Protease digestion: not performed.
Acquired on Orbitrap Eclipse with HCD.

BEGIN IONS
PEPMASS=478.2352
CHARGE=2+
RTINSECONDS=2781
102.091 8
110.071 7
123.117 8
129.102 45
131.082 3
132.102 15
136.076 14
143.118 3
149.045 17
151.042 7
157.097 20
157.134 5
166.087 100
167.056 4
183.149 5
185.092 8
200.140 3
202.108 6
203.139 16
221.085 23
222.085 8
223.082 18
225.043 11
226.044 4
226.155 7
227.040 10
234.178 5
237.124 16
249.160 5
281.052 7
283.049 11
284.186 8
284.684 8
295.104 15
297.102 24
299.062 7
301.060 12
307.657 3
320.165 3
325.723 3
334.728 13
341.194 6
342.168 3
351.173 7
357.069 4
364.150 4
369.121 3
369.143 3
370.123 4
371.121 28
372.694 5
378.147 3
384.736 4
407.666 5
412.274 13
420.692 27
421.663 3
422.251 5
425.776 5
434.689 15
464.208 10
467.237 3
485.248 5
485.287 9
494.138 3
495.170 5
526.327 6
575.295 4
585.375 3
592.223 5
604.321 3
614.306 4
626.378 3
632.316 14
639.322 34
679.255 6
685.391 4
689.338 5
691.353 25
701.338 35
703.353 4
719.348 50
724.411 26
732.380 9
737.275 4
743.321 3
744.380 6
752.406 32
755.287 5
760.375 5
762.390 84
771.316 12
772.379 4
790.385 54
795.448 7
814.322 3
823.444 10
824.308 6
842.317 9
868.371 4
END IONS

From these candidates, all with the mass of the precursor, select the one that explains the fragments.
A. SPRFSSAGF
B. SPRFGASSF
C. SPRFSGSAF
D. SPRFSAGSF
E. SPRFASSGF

Candidate C. Counting the matched b and y ions gives 5 for A, 5 for B, 8 for C, 6 for D and 4 for E.

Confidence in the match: near certain
Fragment annotation: 157.097 a2, 166.087 y1, 185.092 b2, 237.124 y2, 307.657 b6-18^2+, 341.194 b3, 351.173 b7-18^2+, 575.295 b5, 604.321 a6, 614.306 b6-18, 632.316 b6, 691.353 a7, 701.338 b7-18, 719.348 b7, 762.390 a8, 772.379 b8-18, 790.385 b8